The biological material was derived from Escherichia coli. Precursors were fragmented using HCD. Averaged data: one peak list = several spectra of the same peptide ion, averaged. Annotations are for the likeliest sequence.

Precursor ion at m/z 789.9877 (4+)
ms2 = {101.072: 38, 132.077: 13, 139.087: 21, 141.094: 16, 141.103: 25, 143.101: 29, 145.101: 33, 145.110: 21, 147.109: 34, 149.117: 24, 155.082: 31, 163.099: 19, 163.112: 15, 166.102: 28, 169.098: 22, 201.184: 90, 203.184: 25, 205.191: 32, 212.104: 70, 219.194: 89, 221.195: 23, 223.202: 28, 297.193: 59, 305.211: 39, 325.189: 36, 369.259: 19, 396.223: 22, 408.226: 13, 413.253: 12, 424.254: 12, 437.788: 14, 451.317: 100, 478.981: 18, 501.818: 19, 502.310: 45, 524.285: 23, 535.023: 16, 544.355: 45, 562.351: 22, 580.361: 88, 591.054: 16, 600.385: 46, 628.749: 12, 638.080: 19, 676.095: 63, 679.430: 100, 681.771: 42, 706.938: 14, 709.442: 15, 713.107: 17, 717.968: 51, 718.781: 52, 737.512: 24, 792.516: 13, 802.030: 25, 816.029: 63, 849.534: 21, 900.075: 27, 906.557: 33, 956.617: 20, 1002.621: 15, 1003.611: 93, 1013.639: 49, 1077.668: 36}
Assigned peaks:
101.072 → immonium Q
141.103 → PA-CO internal
155.082 → PG internal
169.098 → PA internal
212.104 → PGG internal
305.211 → cleaved tag
325.189 → PGGI internal
369.259 → b(1)^2
396.223 → PALN internal
424.254 → PGGIV internal
437.788 → b(2)^2
451.317 → y(1)
478.981 → b(4)^3
501.818 → b(3)^2
502.310 → y(7)^2
524.285 → PALNQ internal
544.355 → b(6)^3
562.351 → y(2)-H2O
580.361 → y(2)
600.385 → b(8)^3
638.080 → b(9)^3
676.095 → b(10)^3
679.430 → y(3)
717.968 → b(4)^2
718.781 → b(11)^3
737.512 → b(1)
792.516 → y(4)
816.029 → b(6)^2
849.534 → y(5)
900.075 → b(8)^2
906.557 → y(6)
956.617 → b(9)^2
1002.621 → b(3)
1003.611 → y(7)
1013.639 → b(10)^2
1077.668 → b(11)^2
Leading candidate: [+304.2054]-K[+304.2054]HQK[+304.2054]PVPALNQPGGIVEK[+304.2054] (secure)
Chemical formula: C115[13C]28H242N38[15N]4O36 | Source protein: Large ribosomal subunit protein uL24 (rplX, P60624) | Organism: Escherichia coli | Order taken from the database: P5-V6, P7-A8